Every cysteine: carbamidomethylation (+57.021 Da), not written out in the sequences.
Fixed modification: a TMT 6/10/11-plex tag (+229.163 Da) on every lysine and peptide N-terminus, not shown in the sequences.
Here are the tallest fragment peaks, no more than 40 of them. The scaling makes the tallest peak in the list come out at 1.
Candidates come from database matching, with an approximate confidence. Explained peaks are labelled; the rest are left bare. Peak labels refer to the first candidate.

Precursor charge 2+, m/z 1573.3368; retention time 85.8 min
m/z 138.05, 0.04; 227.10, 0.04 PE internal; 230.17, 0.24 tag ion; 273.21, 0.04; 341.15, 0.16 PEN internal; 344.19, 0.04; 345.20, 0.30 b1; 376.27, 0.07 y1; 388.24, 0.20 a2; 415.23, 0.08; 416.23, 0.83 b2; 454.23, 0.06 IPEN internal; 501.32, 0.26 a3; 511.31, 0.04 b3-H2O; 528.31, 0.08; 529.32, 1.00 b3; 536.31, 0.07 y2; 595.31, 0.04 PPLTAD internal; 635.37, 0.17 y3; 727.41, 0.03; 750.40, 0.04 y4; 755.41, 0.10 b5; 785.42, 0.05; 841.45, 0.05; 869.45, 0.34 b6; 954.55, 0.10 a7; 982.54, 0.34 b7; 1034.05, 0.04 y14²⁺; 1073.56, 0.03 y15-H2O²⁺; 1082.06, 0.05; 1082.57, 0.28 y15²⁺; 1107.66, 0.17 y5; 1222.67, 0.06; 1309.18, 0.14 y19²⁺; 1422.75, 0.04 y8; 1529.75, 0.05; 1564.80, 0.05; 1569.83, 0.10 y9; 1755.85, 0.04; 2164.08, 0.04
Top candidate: DAIPENLPPLTADFAEDKDVCK (confidence 99%)
Mods: only the fixed ones
Error: -1.0 ppm
Explained intensity: 88%
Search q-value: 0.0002
Species: Bos taurus
Observed mass: 3144.659 Da

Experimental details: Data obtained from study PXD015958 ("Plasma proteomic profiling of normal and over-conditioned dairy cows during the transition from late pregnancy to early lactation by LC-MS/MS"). The sample was taken from Bos taurus. Sample details: strain: Holstein; material: blood plasma. Enzyme used for proteolysis: trypsin. The measurements were made on Q Exactive Plus.